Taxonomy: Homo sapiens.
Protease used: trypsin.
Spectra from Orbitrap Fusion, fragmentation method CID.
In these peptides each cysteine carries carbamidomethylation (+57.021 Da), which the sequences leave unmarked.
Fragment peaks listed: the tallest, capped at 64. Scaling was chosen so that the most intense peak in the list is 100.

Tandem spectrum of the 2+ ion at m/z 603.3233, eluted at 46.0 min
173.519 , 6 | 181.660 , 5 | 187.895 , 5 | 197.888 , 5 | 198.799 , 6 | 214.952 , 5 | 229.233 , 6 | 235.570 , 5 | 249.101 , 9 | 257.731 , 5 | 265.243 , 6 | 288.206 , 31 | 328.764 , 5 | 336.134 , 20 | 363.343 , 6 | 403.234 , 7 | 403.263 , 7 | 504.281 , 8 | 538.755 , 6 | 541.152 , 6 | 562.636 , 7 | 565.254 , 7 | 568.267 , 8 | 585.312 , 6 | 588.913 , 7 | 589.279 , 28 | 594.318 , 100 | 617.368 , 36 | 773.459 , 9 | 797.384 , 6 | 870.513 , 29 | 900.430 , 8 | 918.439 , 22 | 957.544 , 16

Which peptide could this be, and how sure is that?
1. (-17.03)-QHSPGVLTDLR | secure

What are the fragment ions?
288.21 [y2], 403.23 [y3], 504.28 [y4], 617.37 [y5], 773.46 [y7], 870.51 [y8], 957.54 [y9], 249.10 [b2], 336.13 [b3], 589.28 [b6], 918.44 [b9], 900.43 [b9-H2O], 594.32 [prec-H2O^2]

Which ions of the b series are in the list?
b2, b3, b6 and b9.

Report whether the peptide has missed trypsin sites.
Zero missed sites.

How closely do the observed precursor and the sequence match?
m/z calculated: 603.3173. Resulting error: +10.0 ppm.